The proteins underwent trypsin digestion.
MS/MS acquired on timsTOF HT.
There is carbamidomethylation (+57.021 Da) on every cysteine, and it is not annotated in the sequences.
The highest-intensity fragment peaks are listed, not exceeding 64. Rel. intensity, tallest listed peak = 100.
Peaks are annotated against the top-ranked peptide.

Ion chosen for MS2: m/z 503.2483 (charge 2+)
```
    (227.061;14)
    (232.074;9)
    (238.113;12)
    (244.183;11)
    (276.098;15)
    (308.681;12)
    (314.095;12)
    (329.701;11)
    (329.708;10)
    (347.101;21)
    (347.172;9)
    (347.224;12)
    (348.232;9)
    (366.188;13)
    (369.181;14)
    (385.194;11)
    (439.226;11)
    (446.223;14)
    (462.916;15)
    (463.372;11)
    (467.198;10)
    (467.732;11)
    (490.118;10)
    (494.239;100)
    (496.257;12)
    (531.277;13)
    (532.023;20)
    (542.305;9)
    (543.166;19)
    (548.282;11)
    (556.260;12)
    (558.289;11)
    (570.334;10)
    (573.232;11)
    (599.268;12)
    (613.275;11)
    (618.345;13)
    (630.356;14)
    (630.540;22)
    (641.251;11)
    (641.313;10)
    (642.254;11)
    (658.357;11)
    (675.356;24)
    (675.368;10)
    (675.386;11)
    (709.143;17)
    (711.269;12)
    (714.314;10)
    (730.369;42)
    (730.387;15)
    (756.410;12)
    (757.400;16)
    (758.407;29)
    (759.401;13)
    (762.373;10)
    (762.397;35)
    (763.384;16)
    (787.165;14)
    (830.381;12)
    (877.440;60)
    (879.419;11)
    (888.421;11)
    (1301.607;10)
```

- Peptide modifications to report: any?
  No reportable modification.

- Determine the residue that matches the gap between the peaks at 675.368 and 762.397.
  The separation is 87.029, consistent with serine (S) at residue mass 87.032.

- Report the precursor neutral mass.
  1004.482 Da. Working: subtract the proton mass 1.00728 from the m/z, then multiply by 2.

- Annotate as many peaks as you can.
  m/z 347.224: y3
m/z 618.345: y6
m/z 675.368: y7
m/z 762.397: y8
m/z 314.095: b3-NH3
m/z 543.166: b6-NH3
m/z 641.251: b7-H2O
m/z 494.239: precursor-H2O²⁺

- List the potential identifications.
  QDSGDGVSIK
Match probability: 0.99

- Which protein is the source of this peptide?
  OB domain-containing protein (NEF87_002662, A0ABY6HU33), residues 232 to 241.

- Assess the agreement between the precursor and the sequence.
  Theoretical m/z = 503.2460, thus error = +4.6 ppm.